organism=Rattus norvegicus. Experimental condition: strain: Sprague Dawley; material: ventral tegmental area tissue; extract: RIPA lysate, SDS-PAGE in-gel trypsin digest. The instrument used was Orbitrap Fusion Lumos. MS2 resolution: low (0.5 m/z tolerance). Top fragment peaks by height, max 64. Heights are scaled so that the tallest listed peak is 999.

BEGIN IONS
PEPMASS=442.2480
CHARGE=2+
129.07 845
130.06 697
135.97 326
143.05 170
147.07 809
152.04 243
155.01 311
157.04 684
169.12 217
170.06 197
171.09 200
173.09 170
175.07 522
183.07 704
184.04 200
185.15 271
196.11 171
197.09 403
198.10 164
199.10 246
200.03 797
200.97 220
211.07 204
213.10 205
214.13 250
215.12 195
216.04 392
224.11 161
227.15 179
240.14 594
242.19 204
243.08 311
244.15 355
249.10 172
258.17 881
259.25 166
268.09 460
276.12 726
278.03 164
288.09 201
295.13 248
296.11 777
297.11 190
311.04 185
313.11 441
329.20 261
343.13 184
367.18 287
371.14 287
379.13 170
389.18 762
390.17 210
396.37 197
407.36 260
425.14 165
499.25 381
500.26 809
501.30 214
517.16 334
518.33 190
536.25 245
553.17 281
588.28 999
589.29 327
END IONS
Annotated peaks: 129.07 y1-H2O, 147.07 y1, 155.01 a2, 183.07 b2, 268.09 a3, 276.12 y2, 278.03 b3-H2O, 296.11 b3, 367.18 b4, 371.14 y3-H2O, 389.18 y3, 390.17 y3 isotope, 517.16 y4, 588.28 y5, 589.29 y5 isotope
Possible identities:
1. [Ammonia-loss]-QALAQLEK | near certain, 99%
Formula: C39H66N10O13; Source protein: Voltage-dependent L-type calcium channel subunit beta-1 (Cacnb1, P54283); Position in protein: 88-95; Protein's organism: Rattus norvegicus; Precursor neutral mass: 882.481 Da; Residues whose order the peaks leave open: Q1-A2